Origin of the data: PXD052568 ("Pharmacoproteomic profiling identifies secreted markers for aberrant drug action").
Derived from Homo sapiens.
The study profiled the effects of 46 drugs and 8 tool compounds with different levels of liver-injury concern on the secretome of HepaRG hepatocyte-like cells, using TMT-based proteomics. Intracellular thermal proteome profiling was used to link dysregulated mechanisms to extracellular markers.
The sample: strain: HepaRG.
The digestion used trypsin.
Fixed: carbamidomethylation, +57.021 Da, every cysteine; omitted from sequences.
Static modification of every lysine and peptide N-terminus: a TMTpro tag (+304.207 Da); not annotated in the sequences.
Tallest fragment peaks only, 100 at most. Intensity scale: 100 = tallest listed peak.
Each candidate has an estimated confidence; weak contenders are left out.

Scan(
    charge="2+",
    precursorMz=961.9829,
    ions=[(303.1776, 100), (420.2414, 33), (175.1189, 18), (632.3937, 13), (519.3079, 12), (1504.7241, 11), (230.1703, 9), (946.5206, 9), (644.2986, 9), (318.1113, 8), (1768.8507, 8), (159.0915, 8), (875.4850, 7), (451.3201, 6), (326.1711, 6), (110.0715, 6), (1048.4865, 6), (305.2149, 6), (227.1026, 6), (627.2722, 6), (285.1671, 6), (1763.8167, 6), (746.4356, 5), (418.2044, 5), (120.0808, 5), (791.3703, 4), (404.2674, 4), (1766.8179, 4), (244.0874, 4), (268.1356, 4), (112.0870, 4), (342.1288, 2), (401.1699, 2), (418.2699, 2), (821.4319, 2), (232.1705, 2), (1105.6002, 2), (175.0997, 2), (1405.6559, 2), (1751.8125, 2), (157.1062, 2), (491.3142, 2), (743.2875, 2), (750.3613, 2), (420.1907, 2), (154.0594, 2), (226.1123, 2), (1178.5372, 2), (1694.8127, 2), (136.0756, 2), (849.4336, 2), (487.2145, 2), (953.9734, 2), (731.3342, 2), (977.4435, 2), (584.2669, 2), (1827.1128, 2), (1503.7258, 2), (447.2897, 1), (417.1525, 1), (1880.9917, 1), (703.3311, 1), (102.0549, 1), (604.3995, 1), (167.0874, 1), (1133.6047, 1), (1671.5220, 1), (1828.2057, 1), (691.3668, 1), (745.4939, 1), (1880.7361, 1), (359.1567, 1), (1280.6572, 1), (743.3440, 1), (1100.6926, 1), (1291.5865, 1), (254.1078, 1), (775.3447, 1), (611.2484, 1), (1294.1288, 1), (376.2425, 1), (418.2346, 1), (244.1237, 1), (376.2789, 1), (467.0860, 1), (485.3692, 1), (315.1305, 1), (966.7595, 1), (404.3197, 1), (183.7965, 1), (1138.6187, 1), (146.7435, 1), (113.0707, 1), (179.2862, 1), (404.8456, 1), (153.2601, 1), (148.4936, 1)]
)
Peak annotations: [(303.1776, "y2"), (420.2414, "b1"), (175.1189, "y1"), (632.3937, "b3"), (519.3079, "b2"), (946.5206, "b6"), (644.2986, "y5"), (159.0915, "imm(W)"), (875.4850, "b5"), (1048.4865, "y8"), (305.2149, "intact tag"), (227.1026, "internal-PE"), (627.2722, "y5-NH3"), (285.1671, "y2-H2O"), (746.4356, "b4"), (418.2044, "y3"), (120.0808, "imm(F)"), (791.3703, "y6"), (112.0870, "imm(R-NH3)"), (342.1288, "internal-PED"), (491.3142, "a2"), (977.4435, "y7"), (1503.7258, "y12"), (102.0549, "imm(E)"), (604.3995, "a3"), (1291.5865, "y10"), (315.1305, "internal-NEA")]
Peptide call: DVINEAWFPEDQR
Confidence: 0.99
Modified residues: only the fixed ones
Calculated mass: 1921.9495 Da
Explained intensity: 63%
Cleavages seen: 11 of 12
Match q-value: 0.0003
Protein match: Proprotein convertase subtilisin/kexin type 9 (PCSK9, Q8NBP7)
Precursor neutral mass: 1921.951 Da
Order taken from the database: P9-E10